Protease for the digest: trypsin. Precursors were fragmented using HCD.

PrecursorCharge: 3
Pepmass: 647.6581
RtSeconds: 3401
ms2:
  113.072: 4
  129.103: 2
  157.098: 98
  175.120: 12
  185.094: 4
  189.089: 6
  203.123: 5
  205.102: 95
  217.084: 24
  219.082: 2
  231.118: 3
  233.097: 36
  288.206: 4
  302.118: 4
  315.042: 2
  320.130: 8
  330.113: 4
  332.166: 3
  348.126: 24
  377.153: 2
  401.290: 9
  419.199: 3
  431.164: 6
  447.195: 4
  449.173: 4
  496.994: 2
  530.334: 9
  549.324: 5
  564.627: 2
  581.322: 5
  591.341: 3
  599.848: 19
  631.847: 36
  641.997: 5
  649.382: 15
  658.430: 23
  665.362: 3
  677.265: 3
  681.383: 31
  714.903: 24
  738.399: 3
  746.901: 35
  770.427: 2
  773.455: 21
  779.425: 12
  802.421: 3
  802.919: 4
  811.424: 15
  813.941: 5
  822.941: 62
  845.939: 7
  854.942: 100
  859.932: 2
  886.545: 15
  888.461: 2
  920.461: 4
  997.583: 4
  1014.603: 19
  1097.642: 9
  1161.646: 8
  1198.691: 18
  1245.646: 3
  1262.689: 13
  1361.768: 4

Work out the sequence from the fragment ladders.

Taking the precursor at m/z 647.6581 with its charge of 3+, we get a neutral mass of 1939.952 Da.

y ladder as read from the C-terminus, with water plus a proton (19.018) as the base:
y1 175.120: +156.102 = R
y2 288.206: +113.086 = L/I
y3 401.290: +113.084 = L/I
y4 530.334: +129.044 = E
y5 658.430: +128.096 = K
y6 773.455: +115.025 = D
y7 886.545: +113.090 = L/I
y8 1014.603: +128.058 = Q
y9 1161.646: +147.043 = M(+15.99)
y10 1262.689: +101.043 = T
y11 1361.768: +99.079 = V
From the final y ion to the whole peptide (MH+): 579.19 = a gap, not read here

b ions in order from the N-terminus, measured from a proton (1.007):
b2 233.097: +232.090 = possibly M + T (order not shown)
b3 320.130: +87.033 = S
b4 449.173: +129.043 = E

The complement of y 1361.768 lies 131.03 from b 449.173: M

Reading, N- to C-terminus: <gap 232.090>SEMVTM[Oxidation]QLDKELLR (unresolved stretches are given as masses). Any L could be I.

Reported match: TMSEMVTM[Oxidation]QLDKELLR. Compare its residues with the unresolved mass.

- TM: calculated 232.088, observed 232.090
Calculated mass 1939.942 Da; observed 1939.952 Da.

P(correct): 99%
Fragment ions:
  175.12 y(1)
  189.09 internal SE-CO
  203.12 internal MV-CO
  205.10 a(2)
  217.08 internal SE
  219.08 internal MS
  231.12 internal MV
  233.10 b(2)
  288.21 y(2)
  302.12 b(3)-H2O
  320.13 b(3)
  330.11 internal MSE-H2O
  332.17 internal MVT
  348.13 internal MSE
  377.15 internal TM[Oxidation]Q
  401.29 y(3)
  431.16 b(4)-H2O
  447.20 internal SEMV
  449.17 b(4)
  530.33 y(4)
  549.32 y(9)-CH4SO(2+)
  581.32 y(9)(2+)
  599.85 y(10)-CH4SO(2+)
  631.85 y(10)(2+)
  649.38 y(11)-CH4SO(2+)
  658.43 y(5)
  681.38 y(11)(2+)
  714.90 y(12)-CH4SO(2+)
  746.90 y(12)(2+)
  773.46 y(6)
  779.43 y(13)-CH4SO(2+)
  802.42 y(13)-H2O(2+)
  802.92 y(13)-NH3(2+)
  811.42 y(13)(2+)
  822.94 y(14)-CH4SO(2+)
  845.94 y(14)-H2O(2+)
  854.94 y(14)(2+)
  886.55 y(7)
  888.46 y(15)-CH4SO(2+)
  920.46 y(15)(2+)
  997.58 y(8)-NH3
  1014.60 y(8)
  1097.64 y(9)-CH4SO
  1161.65 y(9)
  1198.69 y(10)-CH4SO
  1262.69 y(10)
  1361.77 y(11)